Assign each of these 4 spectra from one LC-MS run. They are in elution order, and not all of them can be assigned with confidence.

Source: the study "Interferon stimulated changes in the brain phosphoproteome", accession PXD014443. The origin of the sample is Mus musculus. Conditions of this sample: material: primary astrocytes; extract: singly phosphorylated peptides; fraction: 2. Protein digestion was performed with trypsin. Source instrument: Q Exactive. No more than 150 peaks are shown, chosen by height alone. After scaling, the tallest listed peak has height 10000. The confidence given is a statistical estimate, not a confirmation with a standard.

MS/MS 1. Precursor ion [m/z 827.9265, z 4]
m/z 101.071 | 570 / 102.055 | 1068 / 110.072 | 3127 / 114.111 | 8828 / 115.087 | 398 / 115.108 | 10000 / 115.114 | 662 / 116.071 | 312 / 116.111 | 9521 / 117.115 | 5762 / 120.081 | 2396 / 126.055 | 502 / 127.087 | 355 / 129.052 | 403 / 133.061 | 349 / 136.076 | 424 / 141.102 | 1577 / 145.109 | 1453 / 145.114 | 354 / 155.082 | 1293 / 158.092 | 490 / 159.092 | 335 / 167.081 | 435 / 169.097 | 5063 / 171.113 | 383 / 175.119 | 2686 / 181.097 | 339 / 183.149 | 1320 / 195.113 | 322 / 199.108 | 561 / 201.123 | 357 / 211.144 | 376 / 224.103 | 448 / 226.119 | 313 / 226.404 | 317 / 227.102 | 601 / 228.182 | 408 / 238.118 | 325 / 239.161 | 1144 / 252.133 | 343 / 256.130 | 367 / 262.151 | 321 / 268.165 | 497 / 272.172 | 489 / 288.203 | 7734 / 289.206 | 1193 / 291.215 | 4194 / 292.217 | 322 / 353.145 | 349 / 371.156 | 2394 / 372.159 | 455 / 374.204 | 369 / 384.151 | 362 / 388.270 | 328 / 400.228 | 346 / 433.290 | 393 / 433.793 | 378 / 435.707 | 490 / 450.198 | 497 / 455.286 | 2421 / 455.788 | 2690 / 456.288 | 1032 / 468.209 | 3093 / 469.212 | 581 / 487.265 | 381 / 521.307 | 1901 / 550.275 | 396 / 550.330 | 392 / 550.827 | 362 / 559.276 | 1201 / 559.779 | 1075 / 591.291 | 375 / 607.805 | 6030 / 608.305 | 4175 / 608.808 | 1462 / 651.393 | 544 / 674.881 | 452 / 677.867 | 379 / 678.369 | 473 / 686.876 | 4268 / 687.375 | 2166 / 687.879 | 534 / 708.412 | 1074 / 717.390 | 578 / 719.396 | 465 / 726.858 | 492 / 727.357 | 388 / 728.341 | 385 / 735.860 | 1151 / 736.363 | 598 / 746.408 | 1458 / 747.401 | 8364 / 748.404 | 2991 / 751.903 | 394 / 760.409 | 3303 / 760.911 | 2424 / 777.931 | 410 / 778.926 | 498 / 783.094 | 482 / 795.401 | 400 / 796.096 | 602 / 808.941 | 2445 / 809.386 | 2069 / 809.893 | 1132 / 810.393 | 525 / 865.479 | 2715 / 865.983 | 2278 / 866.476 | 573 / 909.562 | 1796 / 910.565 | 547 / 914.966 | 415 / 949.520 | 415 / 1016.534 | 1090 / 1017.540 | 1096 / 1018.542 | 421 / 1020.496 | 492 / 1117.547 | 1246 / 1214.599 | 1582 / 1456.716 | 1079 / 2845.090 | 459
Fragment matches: 102.055 = imm(E); 114.111 = reporter ion; 115.108 = reporter ion; 115.114 = reporter ion; 116.111 = reporter ion; 117.115 = reporter ion; 120.081 = imm(F); 127.087 = internal PG-CO; 141.102 = internal PA-CO; 145.109 = whole tag; 155.082 = internal PG; 169.097 = internal PA; 171.113 = internal AV; 183.149 = internal PI-CO; 195.113 = internal PP; 199.108 = internal PE-CO; 211.144 = internal PI; 227.102 = internal PE; 238.118 = internal PGT-H2O; 252.133 = internal PPG; 256.130 = internal PGT; 268.165 = internal PAV; 291.215 = y1; 292.217 = y1 isotope; 371.156 = internal PGTD; 372.159 = internal PGTD isotope; 374.204 = y5++; 468.209 = internal PPGTD; 469.212 = internal PPGTD isotope; 521.307 = y3; 550.275 = y9-H2O++; 550.330 = b7-H3PO4++; 550.827 = b7-H3PO4++ isotope; 559.276 = y9++; 559.779 = y9++ isotope; 607.805 = y10++; 608.305 = y10++ isotope; 608.808 = y10++ 2nd isotope; 686.876 = b10-H3PO4++; 687.375 = b10-H3PO4++ isotope; 687.879 = b10-H3PO4++ 2nd isotope; 726.858 = b10-H2O++; 727.357 = b10-H2O++ isotope; 735.860 = b10++; 736.363 = b10++ isotope; 747.401 = y5; 748.404 = y5 isotope; 760.409 = b11-H3PO4++; 760.911 = b11-H3PO4++ isotope; 808.941 = b12-H3PO4++; 865.479 = b13-H3PO4++; 865.983 = b13-H3PO4++ isotope; 949.520 = b15-H3PO4++; 1020.496 = y8; 1117.547 = y9; 1214.599 = y10
First choice: [+144.1021]-NK[+144.1021]LTRES[+79.9663]GTDFPIPAVPPGTDPETEK[+144.1021] (about even, 55%) or [+144.1021]-NK[+144.1021]LT[+79.9663]RESGTDFPIPAVPPGTDPETEK[+144.1021] (less likely, 30%)
The doubt is over which residue is modified.

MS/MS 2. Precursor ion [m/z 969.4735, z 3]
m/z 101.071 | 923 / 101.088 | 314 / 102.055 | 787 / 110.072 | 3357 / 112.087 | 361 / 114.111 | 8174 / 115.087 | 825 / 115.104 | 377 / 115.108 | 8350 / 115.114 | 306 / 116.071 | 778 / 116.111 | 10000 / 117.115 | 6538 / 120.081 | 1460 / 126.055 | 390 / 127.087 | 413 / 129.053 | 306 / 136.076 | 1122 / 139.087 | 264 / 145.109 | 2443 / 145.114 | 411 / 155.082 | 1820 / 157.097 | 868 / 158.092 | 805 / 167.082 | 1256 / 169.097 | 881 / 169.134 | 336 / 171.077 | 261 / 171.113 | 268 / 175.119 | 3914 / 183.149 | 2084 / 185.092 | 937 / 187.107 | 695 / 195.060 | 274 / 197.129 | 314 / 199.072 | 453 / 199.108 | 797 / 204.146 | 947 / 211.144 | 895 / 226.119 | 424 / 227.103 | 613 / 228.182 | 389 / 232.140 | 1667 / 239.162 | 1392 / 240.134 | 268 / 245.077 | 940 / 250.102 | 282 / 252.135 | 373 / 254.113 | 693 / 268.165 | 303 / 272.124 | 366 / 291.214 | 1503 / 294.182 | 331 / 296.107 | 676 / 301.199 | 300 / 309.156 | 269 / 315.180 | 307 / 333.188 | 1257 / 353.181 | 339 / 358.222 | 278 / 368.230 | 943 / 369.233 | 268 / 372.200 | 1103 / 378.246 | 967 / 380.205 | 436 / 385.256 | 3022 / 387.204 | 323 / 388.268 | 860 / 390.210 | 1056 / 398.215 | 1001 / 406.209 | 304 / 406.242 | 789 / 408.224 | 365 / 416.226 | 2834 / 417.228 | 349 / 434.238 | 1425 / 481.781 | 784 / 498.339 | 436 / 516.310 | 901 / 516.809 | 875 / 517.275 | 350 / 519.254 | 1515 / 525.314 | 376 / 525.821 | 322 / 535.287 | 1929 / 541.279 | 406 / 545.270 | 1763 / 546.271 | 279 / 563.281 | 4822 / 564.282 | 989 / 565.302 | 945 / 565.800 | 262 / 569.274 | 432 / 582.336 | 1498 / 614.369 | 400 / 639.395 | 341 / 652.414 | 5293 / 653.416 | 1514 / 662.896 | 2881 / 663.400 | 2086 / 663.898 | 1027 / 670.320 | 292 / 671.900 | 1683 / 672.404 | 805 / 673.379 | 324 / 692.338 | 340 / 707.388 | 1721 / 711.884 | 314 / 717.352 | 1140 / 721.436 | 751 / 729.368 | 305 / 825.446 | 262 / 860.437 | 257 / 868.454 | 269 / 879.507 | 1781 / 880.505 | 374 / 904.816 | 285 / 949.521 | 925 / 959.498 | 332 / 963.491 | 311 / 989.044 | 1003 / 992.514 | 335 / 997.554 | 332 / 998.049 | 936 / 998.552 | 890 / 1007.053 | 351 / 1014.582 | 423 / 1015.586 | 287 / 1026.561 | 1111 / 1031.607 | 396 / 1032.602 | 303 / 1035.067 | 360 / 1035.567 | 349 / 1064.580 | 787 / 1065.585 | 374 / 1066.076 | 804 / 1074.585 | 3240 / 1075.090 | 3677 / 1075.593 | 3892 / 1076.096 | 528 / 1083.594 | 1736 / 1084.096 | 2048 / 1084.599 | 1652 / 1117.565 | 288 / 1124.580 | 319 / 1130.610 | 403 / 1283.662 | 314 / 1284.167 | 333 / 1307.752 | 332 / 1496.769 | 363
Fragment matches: 102.055 = imm(E); 112.087 = imm(R-NH3); 114.111 = reporter ion; 115.104 = reporter ion; 115.108 = reporter ion; 115.114 = reporter ion; 116.111 = reporter ion; 117.115 = reporter ion; 136.076 = imm(Y); 145.109 = whole tag; 158.092 = y1-NH3; 175.119 = y1; 204.146 = a1; 232.140 = b1; 252.135 = internal PGP; 268.165 = internal PGL; 294.182 = internal PPV; 309.156 = internal GPPG; 315.180 = b2-H2O; 333.188 = b2; 368.230 = y3-NH3; 369.233 = y3-NH3 isotope; 385.256 = y3; 406.209 = internal PGPPG; 406.242 = a3; 416.226 = b3-H2O; 417.228 = b3-H2O isotope; 434.238 = b3; 498.339 = y4; 516.310 = y10-H3PO4++; 516.809 = y10-H3PO4++ isotope; 535.287 = a4; 545.270 = b4-H2O; 546.271 = b4-H2O isotope; 563.281 = b4; 564.282 = b4 isotope; 565.302 = y10++; 565.800 = y10++ isotope; 569.274 = internal PGPPGY; 614.369 = y12-H3PO4++; 652.414 = y6; 653.416 = y6 isotope; 662.896 = y13-H3PO4++; 663.400 = y13-H3PO4++ isotope; 663.898 = y13-H3PO4++ 2nd isotope; 711.884 = y13++; 717.352 = b6; 721.436 = y7-H3PO4; 1031.607 = y10-H3PO4; 1032.602 = y10-H3PO4 isotope
First choice: [+144.1021]-STTEPGPPGYSVS[+79.9663]PPVPGRS[+79.9663]PGLPIR (more likely than not, 70%) or [+144.1021]-STTEPGPPGYS[+79.9663]VSPPVPGRS[+79.9663]PGLPIR (less likely, 20%) or [+144.1021]-STTEPGPPGY[+79.9663]SVSPPVPGRS[+79.9663]PGLPIR (less likely, 5%)
The doubt is over which residue is modified.

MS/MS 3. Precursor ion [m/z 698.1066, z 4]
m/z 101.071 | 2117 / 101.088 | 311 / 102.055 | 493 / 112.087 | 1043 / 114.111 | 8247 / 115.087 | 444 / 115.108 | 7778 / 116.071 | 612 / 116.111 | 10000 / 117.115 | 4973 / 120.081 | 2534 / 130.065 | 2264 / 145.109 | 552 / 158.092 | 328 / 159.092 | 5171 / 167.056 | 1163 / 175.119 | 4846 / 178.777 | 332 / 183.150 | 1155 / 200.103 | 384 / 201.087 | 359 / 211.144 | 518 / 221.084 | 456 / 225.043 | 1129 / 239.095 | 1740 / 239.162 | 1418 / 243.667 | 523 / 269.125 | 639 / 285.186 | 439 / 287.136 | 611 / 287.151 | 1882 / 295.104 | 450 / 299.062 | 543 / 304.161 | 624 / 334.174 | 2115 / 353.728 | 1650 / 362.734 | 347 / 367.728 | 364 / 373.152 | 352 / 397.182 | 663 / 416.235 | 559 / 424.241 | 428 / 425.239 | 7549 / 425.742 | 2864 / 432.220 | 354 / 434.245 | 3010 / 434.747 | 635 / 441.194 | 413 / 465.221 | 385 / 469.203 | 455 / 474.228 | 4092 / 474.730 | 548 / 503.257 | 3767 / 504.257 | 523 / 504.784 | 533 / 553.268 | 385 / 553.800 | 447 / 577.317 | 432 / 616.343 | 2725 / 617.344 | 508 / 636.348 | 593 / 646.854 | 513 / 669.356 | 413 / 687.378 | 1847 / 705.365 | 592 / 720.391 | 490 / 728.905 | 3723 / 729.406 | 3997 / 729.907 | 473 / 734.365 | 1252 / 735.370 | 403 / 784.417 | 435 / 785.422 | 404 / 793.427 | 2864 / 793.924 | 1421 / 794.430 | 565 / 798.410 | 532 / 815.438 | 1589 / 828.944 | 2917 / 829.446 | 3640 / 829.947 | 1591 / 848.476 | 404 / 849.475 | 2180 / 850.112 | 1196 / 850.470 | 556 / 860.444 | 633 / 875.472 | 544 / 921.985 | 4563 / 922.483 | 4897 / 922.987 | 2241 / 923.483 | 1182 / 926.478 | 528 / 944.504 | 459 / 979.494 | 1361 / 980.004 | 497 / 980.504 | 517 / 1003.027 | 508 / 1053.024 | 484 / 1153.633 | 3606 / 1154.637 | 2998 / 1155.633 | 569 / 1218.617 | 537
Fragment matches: 101.071 = imm(Q); 102.055 = imm(E); 112.087 = imm(R-NH3); 114.111 = reporter ion; 115.108 = reporter ion; 116.111 = reporter ion; 117.115 = reporter ion; 120.081 = imm(F); 145.109 = whole tag; 158.092 = y1-NH3; 159.092 = imm(W); 175.119 = y1; 183.150 = internal PI-CO; 200.103 = internal QA; 201.087 = internal AE; 211.144 = internal PI; 243.667 = b2-H3PO4++; 287.136 = y2-NH3; 304.161 = y2; 334.174 = b3-H2O++; 367.728 = b4-H3PO4++; 373.152 = internal DWA; 425.239 = b5-H3PO4++; 425.742 = b5-H3PO4++ isotope; 432.220 = y3; 465.221 = b5-H2O++; 474.228 = b5++; 474.730 = b5++ isotope; 503.257 = y4; 504.257 = internal AEFR; 553.800 = b7-H3PO4++; 577.317 = y10++; 616.343 = y5; 617.344 = y5 isotope; 636.348 = internal K[+144.1021]TFD; 646.854 = y11-NH3++; 687.378 = y6; 720.391 = y12-NH3++; 728.905 = y12++; 729.406 = y12++ isotope; 729.907 = y12++ 2nd isotope; 784.417 = y13-H2O++; 793.427 = y13++; 793.924 = y13++ isotope; 794.430 = y13++ 2nd isotope; 798.410 = y7-NH3; 815.438 = y7; 828.944 = y14++; 829.446 = y14++ isotope; 829.947 = y14++ 2nd isotope; 849.475 = b5-H3PO4; 921.985 = y15++; 922.483 = y15++ isotope; 922.987 = y15++ 2nd isotope; 923.483 = y15++ 3rd isotope; 926.478 = y8-NH3; 979.494 = y16++; 980.004 = y16++ isotope; 980.504 = y16++ 2nd isotope; 1003.027 = b14-H3PO4++; 1053.024 = y17++; 1153.633 = y10; 1154.637 = y10 isotope; 1155.633 = y10 2nd isotope
First choice: [+144.1021]-S[+79.9663]K[+144.1021]TFDWAEFRPIQQALAQER (highly likely, 90%) or [+144.1021]-SK[+144.1021]T[+79.9663]FDWAEFRPIQQALAQER (less likely, 5%)
The doubt is over which residue is modified.
PTMs: an iTRAQ 4-plex tag on the N-terminus, phosphorylation on S1 and an iTRAQ 4-plex tag on K2; Monoisotopic mass: 2788.3941 Da; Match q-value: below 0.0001

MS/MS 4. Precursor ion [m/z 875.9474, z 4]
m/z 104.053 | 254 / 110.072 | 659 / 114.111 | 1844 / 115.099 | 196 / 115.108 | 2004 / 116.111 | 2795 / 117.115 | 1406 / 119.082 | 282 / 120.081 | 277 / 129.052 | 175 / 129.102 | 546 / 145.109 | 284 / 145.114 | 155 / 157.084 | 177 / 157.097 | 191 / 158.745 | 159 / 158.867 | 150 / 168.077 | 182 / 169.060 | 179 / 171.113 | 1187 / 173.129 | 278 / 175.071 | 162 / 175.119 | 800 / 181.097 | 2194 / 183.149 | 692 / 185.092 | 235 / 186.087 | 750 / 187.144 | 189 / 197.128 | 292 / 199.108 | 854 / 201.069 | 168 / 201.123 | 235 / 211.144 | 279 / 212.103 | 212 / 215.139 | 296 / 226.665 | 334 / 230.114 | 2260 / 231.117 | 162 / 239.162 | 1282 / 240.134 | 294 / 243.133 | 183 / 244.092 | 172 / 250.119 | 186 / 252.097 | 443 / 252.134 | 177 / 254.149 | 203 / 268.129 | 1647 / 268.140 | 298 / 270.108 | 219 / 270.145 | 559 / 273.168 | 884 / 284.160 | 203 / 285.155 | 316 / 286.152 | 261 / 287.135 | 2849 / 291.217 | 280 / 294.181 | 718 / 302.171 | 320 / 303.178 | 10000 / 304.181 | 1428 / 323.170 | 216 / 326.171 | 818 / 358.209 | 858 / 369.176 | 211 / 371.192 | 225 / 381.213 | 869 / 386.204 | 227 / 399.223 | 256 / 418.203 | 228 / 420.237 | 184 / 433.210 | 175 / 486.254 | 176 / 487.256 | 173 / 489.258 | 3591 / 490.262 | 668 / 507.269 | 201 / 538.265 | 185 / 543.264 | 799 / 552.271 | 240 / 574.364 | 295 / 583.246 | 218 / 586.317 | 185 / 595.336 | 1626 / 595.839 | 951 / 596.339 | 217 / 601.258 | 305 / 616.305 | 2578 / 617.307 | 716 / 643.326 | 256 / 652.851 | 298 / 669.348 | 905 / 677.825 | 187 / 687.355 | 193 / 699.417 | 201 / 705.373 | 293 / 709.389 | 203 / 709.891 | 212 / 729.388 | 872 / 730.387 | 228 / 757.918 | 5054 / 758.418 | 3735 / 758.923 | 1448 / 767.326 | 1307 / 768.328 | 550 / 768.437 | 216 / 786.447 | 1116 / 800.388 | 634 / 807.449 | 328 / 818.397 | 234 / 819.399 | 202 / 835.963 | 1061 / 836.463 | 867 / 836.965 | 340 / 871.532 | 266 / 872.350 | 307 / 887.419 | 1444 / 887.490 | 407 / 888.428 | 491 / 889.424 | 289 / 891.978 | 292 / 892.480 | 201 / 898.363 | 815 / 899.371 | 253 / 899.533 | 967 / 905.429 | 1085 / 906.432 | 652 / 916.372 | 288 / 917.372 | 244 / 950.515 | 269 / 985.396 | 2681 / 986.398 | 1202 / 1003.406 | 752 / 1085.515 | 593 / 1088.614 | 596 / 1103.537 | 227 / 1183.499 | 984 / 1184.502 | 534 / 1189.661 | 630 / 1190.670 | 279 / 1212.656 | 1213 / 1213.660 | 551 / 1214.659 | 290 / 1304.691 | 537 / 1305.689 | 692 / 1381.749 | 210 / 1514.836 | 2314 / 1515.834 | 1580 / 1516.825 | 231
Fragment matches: 104.053 = imm(M); 114.111 = reporter ion; 115.108 = reporter ion; 116.111 = reporter ion; 117.115 = reporter ion; 120.081 = imm(F); 129.102 = internal GV-CO; 145.109 = whole tag; 157.097 = internal GV; 171.113 = internal PT-CO; 173.129 = internal LS-CO; 175.071 = internal SS; 175.119 = y1; 181.097 = internal PT-H2O; 183.149 = internal PL-CO; 185.092 = internal SP; 186.087 = internal QG; 187.144 = internal TL-CO; 197.128 = internal VP; 199.108 = internal PT; 201.123 = internal LS; 211.144 = internal PL; 212.103 = internal TQ-H2O; 215.139 = internal TL; 230.114 = internal TQ; 231.117 = internal TQ isotope; 244.092 = internal DQ; 254.149 = internal GVP; 273.168 = b1; 284.160 = internal TLS-H2O; 285.155 = internal QGV; 286.152 = y2-NH3; 287.135 = internal TQG; 302.171 = internal TLS; 303.178 = y2; 304.181 = y2 isotope; 326.171 = internal PLD; 386.204 = internal TQGV; 399.223 = internal SPTL; 418.203 = y3; 420.237 = b2; 486.254 = internal PTLSS; 489.258 = b3-H3PO4; 490.262 = b3-H3PO4 isotope; 574.364 = internal TSK[+144.1021]L; 586.317 = b4-H3PO4; 595.336 = y9++; 595.839 = y9++ isotope; 596.339 = y9++ 2nd isotope; 616.305 = y5; 617.307 = y5 isotope; 652.851 = y10++; 687.355 = b5-H3PO4; 709.389 = y11++; 709.891 = y11++ isotope; 729.388 = y6; 730.387 = y6 isotope; 757.918 = y12++; 758.418 = y12++ isotope; 758.923 = y12++ 2nd isotope; 767.326 = b5-H2O; 768.328 = b5-H2O isotope; 786.447 = internal PLDTSK[+144.1021]; 807.449 = y13++; 818.397 = b6-H3PO4; 819.399 = b6-H3PO4 isotope; 835.963 = y14++; 836.463 = y14++ isotope; 836.965 = y14++ 2nd isotope; 898.363 = b6-H2O; 899.371 = b6-H2O isotope; 905.429 = b7-H3PO4; 906.432 = b7-H3PO4 isotope; 916.372 = b6; 917.372 = b6 isotope; 950.515 = y16++; 985.396 = b7-H2O; 986.398 = b7-H2O isotope; 1003.406 = b7; 1088.614 = y8; 1103.537 = b9-H3PO4; 1183.499 = b9-H2O; 1184.502 = b9-H2O isotope; 1189.661 = y9; 1190.670 = y9 isotope; 1304.691 = y10; 1305.689 = y10 isotope; 1514.836 = y12; 1515.834 = y12 isotope; 1516.825 = y12 2nd isotope
First choice: [+144.1021]-QFS[+79.9663]PTMSPTLSSITQGVPLDTSK[+144.1021]LPTDQR (almost certain, 98%)
PTMs: an iTRAQ 4-plex tag on the N-terminus, phosphorylation on S3 and an iTRAQ 4-plex tag on K23; Monoisotopic mass: 3499.7513 Da